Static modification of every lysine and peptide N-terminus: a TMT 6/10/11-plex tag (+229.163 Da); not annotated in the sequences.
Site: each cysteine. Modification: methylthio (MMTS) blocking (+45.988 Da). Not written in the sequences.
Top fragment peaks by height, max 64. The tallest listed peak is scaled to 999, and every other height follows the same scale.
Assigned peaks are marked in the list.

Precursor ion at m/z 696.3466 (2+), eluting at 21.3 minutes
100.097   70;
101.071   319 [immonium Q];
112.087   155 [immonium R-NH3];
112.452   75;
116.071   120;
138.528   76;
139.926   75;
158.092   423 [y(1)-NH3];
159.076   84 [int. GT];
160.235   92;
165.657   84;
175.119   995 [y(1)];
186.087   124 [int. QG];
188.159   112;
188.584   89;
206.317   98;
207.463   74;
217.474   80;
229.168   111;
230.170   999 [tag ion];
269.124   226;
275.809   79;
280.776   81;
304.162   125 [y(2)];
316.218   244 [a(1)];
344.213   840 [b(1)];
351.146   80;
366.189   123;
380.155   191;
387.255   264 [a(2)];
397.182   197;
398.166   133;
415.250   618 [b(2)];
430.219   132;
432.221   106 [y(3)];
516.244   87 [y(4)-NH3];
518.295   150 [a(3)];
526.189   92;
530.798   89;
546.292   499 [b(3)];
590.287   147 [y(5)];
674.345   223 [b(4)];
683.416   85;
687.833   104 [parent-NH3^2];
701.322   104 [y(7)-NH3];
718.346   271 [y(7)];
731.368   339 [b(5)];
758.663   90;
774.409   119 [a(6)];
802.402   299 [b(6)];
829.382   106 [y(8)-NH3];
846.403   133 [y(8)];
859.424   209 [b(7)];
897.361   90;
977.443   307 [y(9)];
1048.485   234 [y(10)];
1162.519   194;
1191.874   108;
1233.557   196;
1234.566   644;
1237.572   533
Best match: NAMQGAGTQER (very strong)
Modifications: only the fixed ones; Formula: C52[13C]4H95N18[15N]O20S; Precursor error: -2.8 ppm; From protein: Annexin (ANXA7, A0A5F9DJR7); Protein positions: 393-403; Species: Oryctolagus cuniculus; Measured neutral mass: 1390.679 Da

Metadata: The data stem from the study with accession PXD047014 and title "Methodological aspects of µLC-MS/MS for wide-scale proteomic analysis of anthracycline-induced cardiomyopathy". The sample was prepared from Oryctolagus cuniculus. Sample details: strain: New Zealand White; material: left ventricular myocardium; tmt channels: daunorubicin-treated and saline control, 3 animals each. The proteins were cleaved with trypsin. Measured on Q Exactive (HCD).